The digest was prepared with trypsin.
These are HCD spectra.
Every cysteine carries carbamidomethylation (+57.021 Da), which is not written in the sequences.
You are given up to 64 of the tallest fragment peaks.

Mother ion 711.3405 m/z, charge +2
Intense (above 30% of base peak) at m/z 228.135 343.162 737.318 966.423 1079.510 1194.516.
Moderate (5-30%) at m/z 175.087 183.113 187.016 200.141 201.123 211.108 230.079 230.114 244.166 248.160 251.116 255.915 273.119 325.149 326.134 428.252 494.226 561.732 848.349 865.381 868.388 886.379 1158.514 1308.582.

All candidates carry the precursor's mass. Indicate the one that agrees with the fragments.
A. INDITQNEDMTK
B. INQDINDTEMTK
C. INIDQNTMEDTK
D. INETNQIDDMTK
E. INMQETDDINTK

A - INDITQNEDMTK. The b and y ion matches total 10 for A, 4 for B, 5 for C, 5 for D and 4 for E.

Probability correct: 90%
Explained peaks: 200.141 [a_2], 211.108 [b_2-NH3], 228.135 [b_2], 230.079 [internal-ND], 230.114 [internal-TQ], 248.160 [y_2], 325.149 [b_3-H2O], 326.134 [b_3-NH3], 343.162 [b_3], 494.226 [y_4], 737.318 [y_6], 848.349 [y_7-NH3], 865.381 [y_7], 966.423 [y_8], 1079.510 [y_9], 1194.516 [y_10], 1308.582 [y_11]